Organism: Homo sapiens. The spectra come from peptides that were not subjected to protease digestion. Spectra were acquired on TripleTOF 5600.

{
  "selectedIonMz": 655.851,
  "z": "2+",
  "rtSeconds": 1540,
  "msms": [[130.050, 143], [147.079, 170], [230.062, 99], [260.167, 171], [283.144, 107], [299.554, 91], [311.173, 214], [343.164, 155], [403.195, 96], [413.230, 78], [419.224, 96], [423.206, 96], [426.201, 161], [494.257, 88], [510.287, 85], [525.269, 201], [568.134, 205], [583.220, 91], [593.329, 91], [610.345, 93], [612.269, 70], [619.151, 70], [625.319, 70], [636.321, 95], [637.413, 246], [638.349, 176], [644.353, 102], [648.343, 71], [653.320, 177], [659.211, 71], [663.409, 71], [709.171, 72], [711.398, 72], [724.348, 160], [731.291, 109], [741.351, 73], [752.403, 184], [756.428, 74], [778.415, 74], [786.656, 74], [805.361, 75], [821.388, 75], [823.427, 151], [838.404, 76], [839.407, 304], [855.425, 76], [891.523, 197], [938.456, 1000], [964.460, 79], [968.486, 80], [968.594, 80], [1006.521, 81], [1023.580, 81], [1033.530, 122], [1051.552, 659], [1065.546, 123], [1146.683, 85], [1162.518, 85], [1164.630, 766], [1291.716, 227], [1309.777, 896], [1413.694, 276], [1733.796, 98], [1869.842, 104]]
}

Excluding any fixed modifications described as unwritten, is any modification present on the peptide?
None to report.

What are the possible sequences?
- VPVNDLNADLIQ: 99%

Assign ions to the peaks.
y1-NH3 130.050; y1 147.079; internal-PVN 311.173; internal-NDL 343.164; internal-PVND 426.201; b5 525.269; b6 638.349; b7 752.403; b8 823.427; b9 938.456; b10-H2O 1033.530; b10 1051.552; b11 1164.630

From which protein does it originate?
Multiple inositol polyphosphate phosphatase 1 (MINPP1, Q9UNW1), residues 271 to 282.

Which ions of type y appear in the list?
y1.